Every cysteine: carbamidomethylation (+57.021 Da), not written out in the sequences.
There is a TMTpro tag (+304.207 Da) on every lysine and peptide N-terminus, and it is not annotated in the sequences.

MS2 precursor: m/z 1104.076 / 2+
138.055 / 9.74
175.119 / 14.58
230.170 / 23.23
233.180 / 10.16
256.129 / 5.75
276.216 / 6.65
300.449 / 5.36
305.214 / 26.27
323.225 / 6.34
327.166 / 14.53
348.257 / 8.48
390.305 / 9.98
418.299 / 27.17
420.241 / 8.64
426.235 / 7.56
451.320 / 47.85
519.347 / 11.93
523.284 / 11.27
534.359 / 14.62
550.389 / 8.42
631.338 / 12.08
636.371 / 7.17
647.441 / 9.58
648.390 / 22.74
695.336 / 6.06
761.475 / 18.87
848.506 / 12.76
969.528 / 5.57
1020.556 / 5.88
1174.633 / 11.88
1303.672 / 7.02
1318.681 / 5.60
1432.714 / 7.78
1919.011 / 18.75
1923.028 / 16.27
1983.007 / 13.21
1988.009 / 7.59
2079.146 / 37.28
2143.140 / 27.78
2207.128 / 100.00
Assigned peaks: y1 +K at 451.320, y5 at 969.528, b1 +L at 418.299, b2 +T at 519.347, b3 +E at 648.390, b4 +L at 761.475, b5 +S at 848.506, y2-CH4SO at 534.359, y3-CH4SO at 647.441, y6-CH4SO at 1020.556, b8-CH4SO at 1174.633, b9-CH4SO at 1303.672, b10-CH4SO at 1432.714, a1 at 390.305, intact tag at 305.214
Putative IDs:
* LTELSM(ox)QDEELM(ox)K [99%]
Modified residues: oxidation on M6 and oxidation on M12
Theoretical neutral mass: 2206.1358 Da
Backbone bonds with an ion: 7 of 12
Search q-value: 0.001
Protein match: Mitochondrial import inner membrane translocase subunit Tim10 (TIMM10, P62072)
Protein positions: 69-81
Precursor neutral mass: 2206.137 Da

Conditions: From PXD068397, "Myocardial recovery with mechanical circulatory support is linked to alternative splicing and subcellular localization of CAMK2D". In terms of species, the sample is from Homo sapiens. The digest was prepared with trypsin. Source instrument: Q Exactive HF-X. Processing: isotope clusters collapsed and converted to charge 1; other peaks left as measured.